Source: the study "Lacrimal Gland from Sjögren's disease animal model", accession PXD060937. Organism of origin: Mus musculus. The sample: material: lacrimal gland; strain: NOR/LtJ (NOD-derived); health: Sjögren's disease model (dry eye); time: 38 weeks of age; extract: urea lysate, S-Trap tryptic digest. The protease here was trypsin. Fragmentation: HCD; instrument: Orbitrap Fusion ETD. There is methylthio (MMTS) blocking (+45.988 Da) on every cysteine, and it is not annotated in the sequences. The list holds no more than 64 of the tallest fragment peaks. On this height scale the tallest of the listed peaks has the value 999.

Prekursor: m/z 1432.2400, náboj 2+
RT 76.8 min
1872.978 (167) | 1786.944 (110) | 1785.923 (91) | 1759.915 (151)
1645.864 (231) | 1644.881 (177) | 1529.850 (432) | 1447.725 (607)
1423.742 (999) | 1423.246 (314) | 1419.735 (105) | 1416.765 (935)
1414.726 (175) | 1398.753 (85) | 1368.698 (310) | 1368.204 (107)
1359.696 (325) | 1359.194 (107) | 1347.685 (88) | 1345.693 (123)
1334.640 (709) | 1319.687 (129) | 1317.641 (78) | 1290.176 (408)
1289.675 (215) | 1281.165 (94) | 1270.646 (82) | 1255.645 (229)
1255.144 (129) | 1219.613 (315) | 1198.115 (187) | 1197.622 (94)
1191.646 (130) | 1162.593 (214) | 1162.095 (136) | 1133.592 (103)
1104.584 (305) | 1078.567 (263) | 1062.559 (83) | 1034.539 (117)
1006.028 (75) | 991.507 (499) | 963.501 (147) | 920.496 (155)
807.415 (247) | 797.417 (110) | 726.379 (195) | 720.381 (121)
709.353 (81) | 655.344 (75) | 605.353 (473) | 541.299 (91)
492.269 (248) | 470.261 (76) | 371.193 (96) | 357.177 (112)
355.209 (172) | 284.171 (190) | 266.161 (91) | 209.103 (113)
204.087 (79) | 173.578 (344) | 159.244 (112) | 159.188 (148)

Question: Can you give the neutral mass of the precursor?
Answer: (m/z − 1.00728) × 2 = 2862.465 Da.

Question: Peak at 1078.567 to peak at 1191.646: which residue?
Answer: The gap equals 113.079 and corresponds to leucine or isoleucine (L/I), which has a residue mass of 113.084.

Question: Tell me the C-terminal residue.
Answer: Lysine, written K.

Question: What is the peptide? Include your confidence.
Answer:
1. VADALANAAGHLDDLPGALSALSDLHAHK [near certain]

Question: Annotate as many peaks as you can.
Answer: y2 +HK at 284.171; y3 +A at 355.209; y4 +H at 492.269; y5 +L at 605.353; y6 +D at 720.381; y7 +S at 807.415; y8 +L at 920.496; y10 +SA at 1078.567; y11 +L at 1191.646; y14 +PGA at 1416.765; y15 +L at 1529.850; y16 +D at 1644.881; y17 +D at 1759.915; y23 2+ at 1162.095; y24 2+ +A at 1197.622; y26 2+ +AL at 1289.675; b4 at 357.177; b5 +L at 470.261; b6 +A at 541.299; b7 +N at 655.344; b8 +A at 726.379; b9 +A at 797.417; b11 +GH at 991.507; b12 +L at 1104.584; b13 +D at 1219.613; b14 +D at 1334.640; b15 +L at 1447.725; b19 at 1785.923; b26 2+ at 1255.144; b28 2+ +AH at 1359.194; y2-H2O at 266.161; y14-H2O at 1398.753; y26-NH3 2+ at 1281.165; b8-NH3 at 709.353; b21-H2O 2+ at 963.501; a15 at 1419.735; precursor-H2O 2+ at 1423.246; precursor-NH3 2+ at 1423.742; internal HA at 209.103; internal ADAL at 371.193; y23 2+ isotope at 1162.593; y24 2+ isotope at 1198.115; b26 2+ isotope at 1255.645; y26 2+ isotope at 1290.176; b28 2+ isotope at 1359.696

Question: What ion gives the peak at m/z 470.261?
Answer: The signal at m/z 470.261 corresponds to b5, namely the first 5 residues (VADAL), charge 1+.